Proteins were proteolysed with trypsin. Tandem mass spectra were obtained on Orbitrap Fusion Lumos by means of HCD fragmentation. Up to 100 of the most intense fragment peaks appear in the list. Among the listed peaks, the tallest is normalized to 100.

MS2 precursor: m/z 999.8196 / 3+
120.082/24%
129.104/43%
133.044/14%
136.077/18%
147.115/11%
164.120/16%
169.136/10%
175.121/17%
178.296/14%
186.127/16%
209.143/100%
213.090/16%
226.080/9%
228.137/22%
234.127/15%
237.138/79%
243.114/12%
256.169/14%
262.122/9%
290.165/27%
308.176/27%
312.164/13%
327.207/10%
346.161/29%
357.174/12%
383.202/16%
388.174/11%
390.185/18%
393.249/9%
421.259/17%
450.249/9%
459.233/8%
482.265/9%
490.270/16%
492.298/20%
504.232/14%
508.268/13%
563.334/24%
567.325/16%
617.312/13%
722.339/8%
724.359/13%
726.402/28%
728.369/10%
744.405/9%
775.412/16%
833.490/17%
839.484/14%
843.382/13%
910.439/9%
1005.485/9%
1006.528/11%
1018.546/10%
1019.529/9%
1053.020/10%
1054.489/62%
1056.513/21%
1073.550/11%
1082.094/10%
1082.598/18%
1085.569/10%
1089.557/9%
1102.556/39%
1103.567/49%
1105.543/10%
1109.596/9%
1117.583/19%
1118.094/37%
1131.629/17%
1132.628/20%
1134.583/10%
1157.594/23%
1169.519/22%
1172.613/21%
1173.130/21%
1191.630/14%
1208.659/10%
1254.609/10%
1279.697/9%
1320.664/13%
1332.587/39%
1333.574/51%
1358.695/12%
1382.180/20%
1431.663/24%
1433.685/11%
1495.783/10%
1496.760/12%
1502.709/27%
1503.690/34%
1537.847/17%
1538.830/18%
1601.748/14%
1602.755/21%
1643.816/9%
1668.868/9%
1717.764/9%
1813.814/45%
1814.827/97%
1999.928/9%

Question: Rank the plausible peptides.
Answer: HVALAAYLC(+57.02)GKPDVAVYDGSWSEWFR (99%)

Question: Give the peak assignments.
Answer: 175.121: y1 | 508.268: y3 | 724.359: y5 | 910.439: y6 | 1054.489: y8 | 1169.519: y9 | 1332.587: y10 | 1431.663: y11 | 1502.709: y12 | 1601.748: y13 | 1813.814: y15 | 237.138: b2 | 308.176: b3 | 421.259: b4 | 492.298: b5 | 563.334: b6 | 726.402: b7 | 839.484: b8 | 1056.513: b10 | 1495.783: b14 | 290.165: b3-18 | 775.412: b15-17^2 | 209.143: a2 | 256.169: ALA internal | 327.207: ALAA internal | 482.265: PDVAV internal | 120.082: Imm-F | 133.044: Imm-C(cam) | 136.077: Imm-Y | 1602.755: y13 isotope | 1814.827: y15 isotope

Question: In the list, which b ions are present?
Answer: b2, b3, b4, b5, b6, b7, b8, b10 and b14.

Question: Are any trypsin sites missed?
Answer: No site was missed.

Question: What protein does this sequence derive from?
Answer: Thiosulfate sulfurtransferase (Tst, P52196), residues 256 to 281.

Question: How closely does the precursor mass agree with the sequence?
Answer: Error in ppm: +3.0 (calculated m/z 999.8166).